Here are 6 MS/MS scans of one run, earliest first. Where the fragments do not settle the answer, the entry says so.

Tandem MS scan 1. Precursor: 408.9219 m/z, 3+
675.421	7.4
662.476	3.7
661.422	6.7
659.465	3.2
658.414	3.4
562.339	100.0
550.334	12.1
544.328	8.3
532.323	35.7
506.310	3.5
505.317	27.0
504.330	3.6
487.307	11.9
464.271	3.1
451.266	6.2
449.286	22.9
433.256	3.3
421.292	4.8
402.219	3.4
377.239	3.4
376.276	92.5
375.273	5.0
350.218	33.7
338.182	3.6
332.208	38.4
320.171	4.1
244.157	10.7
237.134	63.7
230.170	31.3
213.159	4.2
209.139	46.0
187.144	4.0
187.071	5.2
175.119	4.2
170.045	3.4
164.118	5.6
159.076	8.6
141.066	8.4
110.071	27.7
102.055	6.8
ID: HVLVTLGEK[TMT6plex]
Confidence in the match: 99%
Modifications: a TMT 6/10/11-plex tag on K9; Error: -0.2 ppm; Matched intensity: 82%; Measured neutral mass: 1223.744 Da
Assignments:
- y1, 376.276
- y2, 505.317
- y3, 562.339
- y4, 675.421
- b2, 237.134
- b3, 350.218
- b4, 449.286
- b5, 550.334
- y2-H2O, 487.307
- y2-H2O²⁺, 244.157
- y3-H2O, 544.328
- b5-H2O, 532.323
- a2, 209.139
- a4, 421.292
- internal-GE-CO, 159.076
- internal-GE, 187.071
- internal-VL, 213.159
- imm E, 102.055
- imm H, 110.071
- whole tag, 230.170

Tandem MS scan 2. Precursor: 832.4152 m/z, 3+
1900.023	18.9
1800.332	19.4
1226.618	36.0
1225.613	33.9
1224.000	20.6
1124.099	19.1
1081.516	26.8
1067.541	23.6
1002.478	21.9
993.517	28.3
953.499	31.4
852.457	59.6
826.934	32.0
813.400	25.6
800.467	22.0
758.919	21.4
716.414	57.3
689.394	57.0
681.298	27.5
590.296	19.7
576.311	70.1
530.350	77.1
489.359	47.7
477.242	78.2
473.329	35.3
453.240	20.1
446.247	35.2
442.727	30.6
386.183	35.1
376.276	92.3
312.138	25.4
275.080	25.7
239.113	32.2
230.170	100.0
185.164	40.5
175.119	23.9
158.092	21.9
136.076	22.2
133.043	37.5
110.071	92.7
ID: THFFLNAGNLC[Carbamidomethyl]NLNYGEGPK[TMT6plex]
Confidence in the match: 90%
Modifications: carbamidomethylation on C11 and a TMT 6/10/11-plex tag on K20; Error: -1.1 ppm; Matched intensity: 43%; Measured neutral mass: 2494.224 Da
Assignments:
- y1, 376.276
- y2, 473.329
- y3, 530.350
- y5, 716.414
- y7, 993.517
- b2, 239.113
- b3, 386.183
- b9, 1002.478
- b7-H2O, 813.400
- imm H, 110.071
- imm C(cam), 133.043
- imm Y, 136.076
- whole tag, 230.170

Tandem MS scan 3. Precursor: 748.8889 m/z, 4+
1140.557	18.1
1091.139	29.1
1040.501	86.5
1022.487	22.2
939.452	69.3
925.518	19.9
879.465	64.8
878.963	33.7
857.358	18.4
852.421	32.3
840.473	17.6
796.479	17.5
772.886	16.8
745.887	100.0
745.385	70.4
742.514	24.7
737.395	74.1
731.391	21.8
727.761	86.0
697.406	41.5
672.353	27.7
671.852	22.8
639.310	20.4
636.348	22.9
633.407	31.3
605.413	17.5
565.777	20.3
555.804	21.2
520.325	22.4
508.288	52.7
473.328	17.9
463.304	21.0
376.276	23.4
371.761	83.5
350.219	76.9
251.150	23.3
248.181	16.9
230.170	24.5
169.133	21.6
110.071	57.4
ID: LVHLGLPAM[Oxidation]EHQFPLGPVTSDTQGLYR
Confidence in the match: 95%
Modifications: oxidation on M9; Error: -0.4 ppm; Matched intensity: 62%; Measured neutral mass: 2991.526 Da
Assignments:
- y4, 508.288
- y5, 636.348
- y6, 737.395
- y7, 852.421
- y8, 939.452
- y9, 1040.501
- b3, 350.219
- b4, 463.304
- b5, 520.325
- b6, 633.407
- b12²⁺, 671.852
- b13²⁺, 745.385
- b16²⁺, 878.963
- y9-H2O, 1022.487
- a6, 605.413
- internal-HL, 251.150
- imm H, 110.071
- b12²⁺ isotope, 672.353
- b13²⁺ isotope, 745.887
- b16²⁺ isotope, 879.465

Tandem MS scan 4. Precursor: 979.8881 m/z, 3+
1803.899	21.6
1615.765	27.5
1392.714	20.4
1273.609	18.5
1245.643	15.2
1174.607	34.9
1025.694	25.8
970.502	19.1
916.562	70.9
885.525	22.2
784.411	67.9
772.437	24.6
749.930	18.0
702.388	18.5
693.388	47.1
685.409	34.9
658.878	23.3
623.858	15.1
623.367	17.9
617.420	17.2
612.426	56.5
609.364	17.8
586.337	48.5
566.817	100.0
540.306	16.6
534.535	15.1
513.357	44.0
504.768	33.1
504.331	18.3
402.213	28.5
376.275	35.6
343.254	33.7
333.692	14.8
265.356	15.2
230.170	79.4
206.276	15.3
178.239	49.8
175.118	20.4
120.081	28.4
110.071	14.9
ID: [TMT6plex]-LVAVPHGNDIASLFELDPTTLQK[TMT6plex] isolated at M+1
Confidence in the match: 99%
Modifications: a TMT 6/10/11-plex tag on the N-terminus and a TMT 6/10/11-plex tag on K23; Matched intensity: 50%; Measured neutral mass: 2936.642 Da (M+1 peak)
Assignments:
- y1, 376.275
- y2, 504.331
- y3, 617.420
- y6, 916.562
- b1, 343.254
- b3, 513.357
- b4, 612.426
- b9²⁺, 566.817
- b10²⁺, 623.367
- b11²⁺, 658.878
- b12²⁺, 702.388
- b12-H2O²⁺, 693.388
- b13-H2O²⁺, 749.930
- imm H, 110.071
- imm F, 120.081
- whole tag, 230.170

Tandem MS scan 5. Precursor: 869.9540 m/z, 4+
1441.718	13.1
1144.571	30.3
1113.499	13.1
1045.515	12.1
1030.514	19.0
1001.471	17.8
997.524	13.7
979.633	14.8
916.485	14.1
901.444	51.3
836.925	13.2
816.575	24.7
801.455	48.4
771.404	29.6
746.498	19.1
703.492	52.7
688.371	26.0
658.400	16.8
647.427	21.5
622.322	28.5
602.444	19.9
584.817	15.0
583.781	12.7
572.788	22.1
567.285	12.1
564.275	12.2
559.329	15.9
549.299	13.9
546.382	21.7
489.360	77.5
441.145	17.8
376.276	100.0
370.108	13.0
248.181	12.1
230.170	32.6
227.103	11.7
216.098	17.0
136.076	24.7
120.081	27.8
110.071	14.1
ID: [TMT6plex]-SIEELN[Deamidated]NNVESVSQSSSSTFQYITLLK[TMT6plex]
Confidence in the match: 85%
Could also be: [TMT6plex]-SIEELNN[Deamidated]NVESVSQSSSSTFQYITLLK[TMT6plex] 5%
The peaks do not settle the modification site.
Modifications: a TMT 6/10/11-plex tag on the N-terminus, deamidation on N6 and a TMT 6/10/11-plex tag on K27; Error: -3.1 ppm; Matched intensity: 54%; Measured neutral mass: 3475.787 Da
Assignments (top candidate):
- y1, 376.276
- y2, 489.360
- y3, 602.444
- y4, 703.492
- y5, 816.575
- y6, 979.633
- b3, 559.329
- b4, 688.371
- b5, 801.455
- b6, 916.485
- b8, 1144.571
- internal-SQ, 216.098
- imm F, 120.081
- imm Y, 136.076
- whole tag, 230.170

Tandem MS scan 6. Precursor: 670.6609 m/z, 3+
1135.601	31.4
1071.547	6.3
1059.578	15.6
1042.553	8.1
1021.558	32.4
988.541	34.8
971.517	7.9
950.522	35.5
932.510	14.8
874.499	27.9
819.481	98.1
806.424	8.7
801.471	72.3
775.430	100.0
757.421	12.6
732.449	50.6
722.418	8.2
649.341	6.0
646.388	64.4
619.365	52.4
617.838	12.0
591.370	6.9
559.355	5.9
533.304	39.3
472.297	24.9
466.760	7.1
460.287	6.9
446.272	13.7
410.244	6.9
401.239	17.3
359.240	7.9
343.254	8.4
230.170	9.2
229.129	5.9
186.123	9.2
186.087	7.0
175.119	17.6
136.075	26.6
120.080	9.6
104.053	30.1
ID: M[Oxidation]DTWLYLGYEYVTALR
Confidence in the match: 80%
Measured neutral mass: 2008.961 Da
Assignments:
- y1, 175.119
- y3, 359.240
- y4, 460.287
- y5, 559.355
- y6, 722.418
- y9, 1071.547
- imm M, 104.053
- imm Y, 136.075

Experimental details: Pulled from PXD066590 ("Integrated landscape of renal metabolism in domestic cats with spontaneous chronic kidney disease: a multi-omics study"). In terms of species, the sample is from Felis catus. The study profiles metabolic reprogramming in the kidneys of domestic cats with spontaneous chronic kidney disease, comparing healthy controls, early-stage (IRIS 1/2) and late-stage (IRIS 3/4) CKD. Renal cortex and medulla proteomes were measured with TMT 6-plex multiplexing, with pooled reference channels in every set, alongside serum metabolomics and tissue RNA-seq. Sample details: material: kidney medulla. Protease: trypsin. MS instrument: Orbitrap Fusion Lumos.